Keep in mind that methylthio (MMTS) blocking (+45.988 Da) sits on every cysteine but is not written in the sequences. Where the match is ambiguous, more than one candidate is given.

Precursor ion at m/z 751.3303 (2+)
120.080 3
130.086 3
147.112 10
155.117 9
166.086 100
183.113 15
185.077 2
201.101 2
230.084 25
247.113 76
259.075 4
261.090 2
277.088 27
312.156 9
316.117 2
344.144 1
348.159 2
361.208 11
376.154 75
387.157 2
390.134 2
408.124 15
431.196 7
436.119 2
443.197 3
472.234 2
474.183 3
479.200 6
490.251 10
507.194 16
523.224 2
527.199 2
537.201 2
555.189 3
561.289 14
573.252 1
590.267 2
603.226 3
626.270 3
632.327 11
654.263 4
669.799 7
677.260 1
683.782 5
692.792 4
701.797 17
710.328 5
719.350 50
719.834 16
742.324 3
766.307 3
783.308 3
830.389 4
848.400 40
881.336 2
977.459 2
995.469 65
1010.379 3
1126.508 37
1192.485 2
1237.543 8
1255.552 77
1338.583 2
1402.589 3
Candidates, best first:
- VM(ox)EMFESAAEDVK, probability 99%
Mods: oxidation on M2
Molecular formula: C63H100N14O24S2
Monoisotopic mass: 1500.6476 Da
Precursor mass error: -1.1 ppm
Backbone bonds with an ion: 11 of 12
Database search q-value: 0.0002
Taxon: Heligmosomoides polygyrus
Annotation: 147.112 [y1], 361.208 [y3], 490.251 [y4], 561.289 [y5], 632.327 [y6], 848.400 [y8], 995.469 [y9], 1126.508 [y10], 1255.552 [y11], 1402.589 [y12], 701.797 [y12++], 247.113 [b2], 376.154 [b3], 507.194 [b4], 654.263 [b5], 783.308 [b6], 130.086 [y1-NH3], 830.389 [y8-H2O], 977.459 [y9-H2O], 1237.543 [y11-H2O], 1338.583 [y12-CH4SO], 669.799 [y12-CH4SO++], 692.792 [y12-H2O++], 183.113 [b2-CH4SO], 312.156 [b3-CH4SO], 443.197 [b4-CH4SO], 590.267 [b5-CH4SO], 1192.485 [b11-CH4SO], 348.159 [a3], 479.200 [a4], 626.270 [a5], 742.324 [p-H2O++], 261.090 [internal EM], 316.117 [internal AED], 344.144 [internal EDV], 408.124 [internal M(ox)EM], 537.201 [internal EMFE], 120.080 [F immonium]

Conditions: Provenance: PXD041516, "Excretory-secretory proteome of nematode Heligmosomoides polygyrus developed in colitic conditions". The sample comes from Heligmosomoides polygyrus bakeri. L4 larvae collected 6 days post infection, cultured in vitro by sex; excretory-secretory proteins trypsin digested; LC-MS/MS on LTQ Orbitrap Elite (HCD); Mascot search against NCBInr Nematoda. Protein digestion was performed with trypsin. Instrument for these spectra: LTQ Orbitrap Elite.